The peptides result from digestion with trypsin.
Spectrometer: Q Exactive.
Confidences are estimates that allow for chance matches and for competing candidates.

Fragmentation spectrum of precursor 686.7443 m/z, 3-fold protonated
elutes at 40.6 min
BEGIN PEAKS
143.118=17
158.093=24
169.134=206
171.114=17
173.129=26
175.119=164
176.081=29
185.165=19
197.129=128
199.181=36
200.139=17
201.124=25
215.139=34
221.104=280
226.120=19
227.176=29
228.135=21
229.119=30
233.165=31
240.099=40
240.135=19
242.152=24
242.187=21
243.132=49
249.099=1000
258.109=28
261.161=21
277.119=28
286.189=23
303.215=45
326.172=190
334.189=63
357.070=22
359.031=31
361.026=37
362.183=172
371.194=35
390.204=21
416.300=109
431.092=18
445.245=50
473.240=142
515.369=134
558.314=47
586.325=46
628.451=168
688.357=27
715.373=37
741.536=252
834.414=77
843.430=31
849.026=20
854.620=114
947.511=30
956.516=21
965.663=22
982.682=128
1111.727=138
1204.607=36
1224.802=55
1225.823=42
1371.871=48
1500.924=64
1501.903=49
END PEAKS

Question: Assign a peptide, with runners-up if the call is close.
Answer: (pyro)-QHIPVEFLEQILLVLKR
Conf.: very strong, 99%
Also possible: -

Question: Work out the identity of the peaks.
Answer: 175.119 y1, 303.215 y2, 416.300 y3, 515.369 y4, 628.451 y5, 741.536 y6, 854.620 y7, 982.682 y8, 1111.727 y9, 1224.802 y10, 1371.871 y11, 1500.924 y12, 849.026 y14^2+, 249.099 b2, 362.183 b3, 834.414 b7, 947.511 b8, 1204.607 b10, 158.093 y1-NH3, 286.189 y2-NH3, 200.139 y3-NH3^2+, 965.663 y8-NH3, 221.104 a2, 334.189 a3, 169.134 internal-PV-CO, 197.129 internal-PV, 199.181 internal-IL-CO, 201.124 internal-VE-CO, 215.139 internal-LE-CO, 227.176 internal-IL, 229.119 internal-VE, 233.165 internal-FL-CO, 240.099 internal-EQ-H2O, 242.152 internal-QI, 242.187 internal-LK, 243.132 internal-LE, 258.109 internal-EQ, 261.161 internal-FL, 277.119 internal-EF, 326.172 internal-PVE, 371.194 internal-LEQ, 390.204 internal-EFL, 473.240 internal-PVEF, 586.325 internal-PVEFL, 715.373 internal-PVEFLE